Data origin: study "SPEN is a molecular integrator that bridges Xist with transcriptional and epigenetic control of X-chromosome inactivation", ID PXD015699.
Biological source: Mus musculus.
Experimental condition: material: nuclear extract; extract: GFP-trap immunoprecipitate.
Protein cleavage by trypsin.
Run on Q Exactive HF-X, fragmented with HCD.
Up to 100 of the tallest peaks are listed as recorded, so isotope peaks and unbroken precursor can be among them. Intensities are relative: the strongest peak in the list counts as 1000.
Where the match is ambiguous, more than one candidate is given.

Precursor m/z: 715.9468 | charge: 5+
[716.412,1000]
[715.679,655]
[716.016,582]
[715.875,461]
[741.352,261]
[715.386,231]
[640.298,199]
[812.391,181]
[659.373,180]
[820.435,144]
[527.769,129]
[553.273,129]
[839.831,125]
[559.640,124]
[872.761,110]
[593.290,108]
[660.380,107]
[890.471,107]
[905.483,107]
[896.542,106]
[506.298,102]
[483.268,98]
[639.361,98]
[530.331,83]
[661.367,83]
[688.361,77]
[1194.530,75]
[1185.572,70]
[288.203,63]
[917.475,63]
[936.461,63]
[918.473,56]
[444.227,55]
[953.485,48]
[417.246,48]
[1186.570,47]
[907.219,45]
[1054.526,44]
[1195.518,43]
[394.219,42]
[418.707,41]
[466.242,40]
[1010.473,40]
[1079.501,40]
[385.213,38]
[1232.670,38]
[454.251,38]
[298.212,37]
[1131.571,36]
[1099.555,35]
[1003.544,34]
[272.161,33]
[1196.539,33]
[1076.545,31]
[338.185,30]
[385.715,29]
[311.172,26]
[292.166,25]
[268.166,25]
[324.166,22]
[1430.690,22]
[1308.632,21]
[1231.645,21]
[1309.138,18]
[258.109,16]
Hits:
#1 (ac)-SYKPNLTAHMPAAALNAGSVHSPSTSMATSSQYR	0.90
Modifications: acetylation on the N-terminus | Formula: C152H239N45O51S2 | Intensity explained: 17% | Cleavages seen: 8 of 33 | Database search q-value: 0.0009 | Taxon: Mus musculus | Observed mass: 3574.698 Da | Order taken from the database: S1-A8, P11-M27, T29-S30, Y33-R34
Explained peaks:
* 311.172 = internal-PAAA
* 324.166 = internal-SVH
* 338.185 = y2
* 466.242 = y3
* 527.769 = b9++
* 553.273 = y4
* 593.290 = b10++
* 741.352 = y6
* 812.391 = y7
* 917.475 = b8
* 918.473 = b8 isotope
* 1054.526 = b9
* 1185.572 = b10
* 1186.570 = b10 isotope
* 1308.632 = b26-NH3++
* 1309.138 = b26-NH3++ isotope